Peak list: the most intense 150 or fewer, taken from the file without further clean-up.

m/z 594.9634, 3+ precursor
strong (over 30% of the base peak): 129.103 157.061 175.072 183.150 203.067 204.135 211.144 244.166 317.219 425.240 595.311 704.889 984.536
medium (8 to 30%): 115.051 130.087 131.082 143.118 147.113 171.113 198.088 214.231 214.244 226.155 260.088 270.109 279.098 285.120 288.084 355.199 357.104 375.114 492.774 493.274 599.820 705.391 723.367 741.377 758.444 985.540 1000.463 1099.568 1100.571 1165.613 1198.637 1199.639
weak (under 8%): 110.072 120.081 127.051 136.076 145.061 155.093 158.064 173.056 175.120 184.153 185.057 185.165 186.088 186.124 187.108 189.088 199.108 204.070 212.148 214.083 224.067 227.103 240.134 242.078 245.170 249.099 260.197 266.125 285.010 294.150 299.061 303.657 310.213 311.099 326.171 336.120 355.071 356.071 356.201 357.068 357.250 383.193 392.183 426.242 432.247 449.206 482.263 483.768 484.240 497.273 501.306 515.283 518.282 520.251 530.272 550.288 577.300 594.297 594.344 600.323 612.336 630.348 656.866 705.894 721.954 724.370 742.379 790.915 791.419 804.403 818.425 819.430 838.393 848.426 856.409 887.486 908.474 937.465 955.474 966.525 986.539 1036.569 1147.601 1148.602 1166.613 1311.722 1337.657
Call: SDGDPIVDPEKEKEPK
ID confidence: 0.99
Explained intensity: 60%
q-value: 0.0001
Protein's organism: Homo sapiens
What each peak is:
- y1, 147.113
- y2, 244.166
- y3^2, 187.108
- y4, 501.306
- y5, 630.348
- y6, 758.444
- y7, 887.486
- y8, 984.536
- y8^2, 492.774
- y9, 1099.568
- y9^2, 550.288
- y10, 1198.637
- y10^2, 599.820
- y11, 1311.722
- y12^2, 704.889
- y14^2, 790.915
- y15^2, 848.426
- b2, 203.067
- b3, 260.088
- b4, 375.114
- y1-H2O, 129.103
- y1-NH3, 130.087
- y2-H2O, 226.155
- y3-H2O, 355.199
- y5-H2O, 612.336
- y8-H2O, 966.525
- y8-H2O^2, 483.768
- b2-H2O, 185.057
- b3-H2O, 242.078
- b4-H2O, 357.104
- a2, 175.072
- internal-DG-CO, 145.061
- internal-DG, 173.056
- internal-PI-CO, 183.150
- internal-PE-CO, 199.108
- internal-PI, 211.144
- internal-PE, 227.103
- internal-GDP, 270.109
- internal-DGD, 288.084
- internal-PIV, 310.213
- internal-DPI, 326.171
- internal-GDPI, 383.193
- internal-DPIV, 425.240
- internal-PEKE, 484.240
- internal-EKEK, 515.283
- internal-PEKEKE, 741.377
- internal-PI-CO M+1, 184.153
- b2 M+1, 204.070
- internal-PI M+1, 212.148
- y2 M+1, 245.170
- y3-H2O M+1, 356.201
- internal-DPIV M+1, 426.242
- y8^2 M+1, 493.274
- y10^2 M+1, 600.323
- y12^2 M+1, 705.391
- y12^2 M+2, 705.894
- internal-PEKEKE M+1, 742.379
- y14^2 M+1, 791.419
- y8 M+1, 985.540
- y8 M+2, 986.539
- y9 M+1, 1100.571
- y10 M+1, 1199.639

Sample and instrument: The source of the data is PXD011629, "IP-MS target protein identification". The sample: material: SDS-PAGE gel band of immunoprecipitate; treatment: immunoprecipitation with monoclonal antibody; extract: antibody pull-down, in-gel digest. Digestion: trypsin. Acquired with HCD fragmentation.